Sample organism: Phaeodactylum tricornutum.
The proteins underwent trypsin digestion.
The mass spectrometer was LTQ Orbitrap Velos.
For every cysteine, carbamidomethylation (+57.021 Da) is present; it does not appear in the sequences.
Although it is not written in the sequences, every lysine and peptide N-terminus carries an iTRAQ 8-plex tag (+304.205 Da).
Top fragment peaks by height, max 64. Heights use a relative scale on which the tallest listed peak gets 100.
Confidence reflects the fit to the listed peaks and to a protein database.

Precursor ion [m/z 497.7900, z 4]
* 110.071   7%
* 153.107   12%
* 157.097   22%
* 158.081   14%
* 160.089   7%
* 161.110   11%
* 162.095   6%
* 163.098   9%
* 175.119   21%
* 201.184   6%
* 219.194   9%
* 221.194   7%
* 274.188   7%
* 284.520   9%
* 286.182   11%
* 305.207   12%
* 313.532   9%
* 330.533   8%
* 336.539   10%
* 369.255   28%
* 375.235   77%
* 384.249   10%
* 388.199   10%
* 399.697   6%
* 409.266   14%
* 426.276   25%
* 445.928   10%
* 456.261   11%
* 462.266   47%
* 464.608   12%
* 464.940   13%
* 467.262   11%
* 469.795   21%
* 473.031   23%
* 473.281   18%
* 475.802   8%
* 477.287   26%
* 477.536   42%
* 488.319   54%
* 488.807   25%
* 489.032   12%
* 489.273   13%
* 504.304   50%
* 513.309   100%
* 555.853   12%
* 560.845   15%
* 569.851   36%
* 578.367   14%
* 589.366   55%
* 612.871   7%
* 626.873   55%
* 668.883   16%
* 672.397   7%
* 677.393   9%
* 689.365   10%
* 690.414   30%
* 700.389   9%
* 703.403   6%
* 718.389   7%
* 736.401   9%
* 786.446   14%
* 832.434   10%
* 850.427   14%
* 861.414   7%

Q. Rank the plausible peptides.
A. KNSSINM[+15.9949]TITVR
Confidence in the match: 99%

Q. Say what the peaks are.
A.
y1 175.119
y2 274.188
y3 375.235
y4 488.319
y5 589.366
y6 736.401
y7 850.427
b1++ 369.255
b2++ 426.276
b3++ 469.795
b4++ 513.309
b5++ 569.851
b6++ 626.873
b7++ 700.389
y5-H2O++ 286.182
y6-CH4SO 672.397
y6-H2O 718.389
y7-CH4SO 786.446
y7-H2O 832.434
b4-H2O++ 504.304
b5-H2O++ 560.845